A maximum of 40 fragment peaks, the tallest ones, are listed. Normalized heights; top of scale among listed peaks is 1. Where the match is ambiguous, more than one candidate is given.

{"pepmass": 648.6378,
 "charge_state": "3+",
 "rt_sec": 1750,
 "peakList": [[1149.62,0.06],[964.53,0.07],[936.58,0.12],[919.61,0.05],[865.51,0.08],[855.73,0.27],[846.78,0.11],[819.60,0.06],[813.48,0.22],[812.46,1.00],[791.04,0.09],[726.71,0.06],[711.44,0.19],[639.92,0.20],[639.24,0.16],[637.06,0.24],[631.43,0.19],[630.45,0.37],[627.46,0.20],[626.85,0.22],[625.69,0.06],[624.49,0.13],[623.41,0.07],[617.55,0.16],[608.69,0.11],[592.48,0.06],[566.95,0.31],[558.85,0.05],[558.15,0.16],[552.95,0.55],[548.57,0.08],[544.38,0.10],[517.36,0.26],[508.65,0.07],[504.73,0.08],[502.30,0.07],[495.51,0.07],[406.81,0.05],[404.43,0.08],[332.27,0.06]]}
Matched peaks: 624.49 y(5), 711.44 y(6), 812.46 y(7), 406.81 y(7)++, 504.73 y(9)++, 726.71 y(13)++, 855.73 y(15)++, 936.58 b(8), 517.36 b(9)++, 566.95 b(10)++, 617.55 b(11)++, 552.95 y(10)-H2O++, 558.15 b(10)-H2O++, 608.69 b(11)-H2O++, 791.04 y(14)++ or b(14)-H2O++, 813.48 y(7) iso1
Call: AYEENSKNPVTSYDQAK
Chance of being right: 0.99
PTMs: none | Chemical formula: C83H126N22O32 | Theoretical neutral mass: 1942.8908 Da | Mass error: +0.4 ppm | Explained intensity: 57% | Bond coverage: 7 of 16 | Protein: asparagine synthase (glutamine-hydrolyzing) (SAMN02745229_01329, A0A1M5XV30) | Location: 227-243 | Protein's organism: Butyrivibrio fibrisolvens | Order not shown by the fragments: A1-Y2, N5-N8, Y13-K17

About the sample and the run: Recorded for this sample: medium: YCFA medium. Proteins were proteolysed with trypsin. Ions fragmented via CID. The fragment scans are low resolution (about ±0.5 m/z).